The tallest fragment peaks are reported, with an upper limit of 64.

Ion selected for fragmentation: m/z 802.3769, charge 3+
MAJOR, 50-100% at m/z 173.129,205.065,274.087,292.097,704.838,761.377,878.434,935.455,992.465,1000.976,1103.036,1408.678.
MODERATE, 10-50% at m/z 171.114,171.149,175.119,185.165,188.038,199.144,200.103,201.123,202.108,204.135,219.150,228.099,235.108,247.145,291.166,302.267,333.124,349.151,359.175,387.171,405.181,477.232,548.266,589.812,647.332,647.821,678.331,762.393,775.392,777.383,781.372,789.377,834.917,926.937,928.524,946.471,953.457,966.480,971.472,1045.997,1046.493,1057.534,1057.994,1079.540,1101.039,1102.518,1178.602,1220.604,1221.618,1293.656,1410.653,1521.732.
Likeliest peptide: GM(ox)SIMNSFIN(deam)DVFERVAGESGK
Reliability: 95%
Other contenders: -
Formula: C102H161N27O36S2
Precursor error: +2.1 ppm
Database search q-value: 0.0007
Species: Ectocarpus siliculosus
Precursor neutral mass: 2404.109 Da
Order taken from the database: G1-M2, F13-R15, G18-E19, G21-K22
Assignments: int(VA) (171.114); int(SI-CO) (173.129); int(SI) (201.123); y2+ (204.135); b2+ (205.065); int(VF-CO) (219.150); b3-CH4SO+ (228.099); int(SF) (235.108); int(VF) (247.145); b3-H2O+ (274.087); y3+ (291.166); b3+ (292.097); int(MNS) (333.124); int(NSF) (349.151); int(IMN) (359.175); b4-H2O+ (387.171); b4+ (405.181); y5+ (477.232); y6+ (548.266); y11++ (589.812); y7+ (647.332); y13++ (704.838); y14++ (761.377); y15++ (834.917); y16++ (878.434); y17-NH3++ (926.937); y17++ (935.455); y18-NH3++ (992.465); y18++ (1000.976); y19++ (1057.534); b19++ (1057.994); y10+ (1079.540); y20++ (1101.039); y11+ (1178.602); y12+ (1293.656); y13+ (1408.678); y14+ (1521.732)

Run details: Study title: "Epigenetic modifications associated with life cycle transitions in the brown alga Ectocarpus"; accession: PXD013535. Sample source (organism): Ectocarpus siliculosus. enzyme=trypsin. Which instrument and fragmentation? Q Exactive HF-X and HCD.